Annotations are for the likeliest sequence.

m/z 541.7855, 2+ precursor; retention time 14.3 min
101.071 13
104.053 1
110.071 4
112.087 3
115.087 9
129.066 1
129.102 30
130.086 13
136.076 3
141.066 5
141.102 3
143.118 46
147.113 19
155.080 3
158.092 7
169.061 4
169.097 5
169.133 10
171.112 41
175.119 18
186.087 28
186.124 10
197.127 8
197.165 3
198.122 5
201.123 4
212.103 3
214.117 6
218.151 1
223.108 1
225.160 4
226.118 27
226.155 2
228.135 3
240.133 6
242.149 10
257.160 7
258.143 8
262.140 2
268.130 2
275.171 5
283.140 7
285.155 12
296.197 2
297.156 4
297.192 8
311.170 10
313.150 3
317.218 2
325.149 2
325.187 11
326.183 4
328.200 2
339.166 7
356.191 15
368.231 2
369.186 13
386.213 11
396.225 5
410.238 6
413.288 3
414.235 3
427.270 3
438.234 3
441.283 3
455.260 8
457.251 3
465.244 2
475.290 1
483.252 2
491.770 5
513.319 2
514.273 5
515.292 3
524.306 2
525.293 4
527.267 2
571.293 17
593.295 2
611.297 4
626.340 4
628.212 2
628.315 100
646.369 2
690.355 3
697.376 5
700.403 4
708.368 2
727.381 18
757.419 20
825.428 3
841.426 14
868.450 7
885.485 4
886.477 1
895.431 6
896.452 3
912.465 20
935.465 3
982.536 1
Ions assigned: 175.119 is y1 +R, 386.213 is y3 +PN, 457.251 is y4 +A, 514.273 is y5 +G, 571.293 is y6 +G, 628.315 is y7 +G, 727.381 is y8 +V, 841.426 is y9 +N, 912.465 is y10 +A, 171.112 is b2 +AV, 242.149 is b3 +A, 356.191 is b4 +N, 455.260 is b5 +V, 158.092 is y1-NH3, 369.186 is y3-NH3, 895.431 is y10-NH3, 339.166 is b4-NH3, 438.234 is b5-NH3, 143.118 is a2, 328.200 is a4, 101.071 is int GA-CO, 129.066 is int GA, 141.102 is int AP-CO, 169.097 is int AP, 186.087 is int AN, 186.124 is int NV-CO, 212.103 is int PN, 214.117 is int NV, 226.118 is int GAP, 283.140 is int APN, 285.155 is int VAN, 112.087 is imm. R-NH3
Peptide: AVANVGGGAPNR [probable]
PTMs: none
Theoretical neutral mass: 1081.5629 Da
Bond coverage: 9 of 11
From protein: Peptidase M16 C-terminal domain-containing protein (PCOR1329_LOCUS82751, A0ABN9Y5N1)
Position in protein: 103-114
Measured neutral mass: 1081.556 Da
Order not shown by the fragments: A1-V2, P10-N11

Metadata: The sample derives from Prorocentrum donghaiense. Proteins were digested with trypsin. MS2 spectra: HCD, acquired on Q Exactive HF.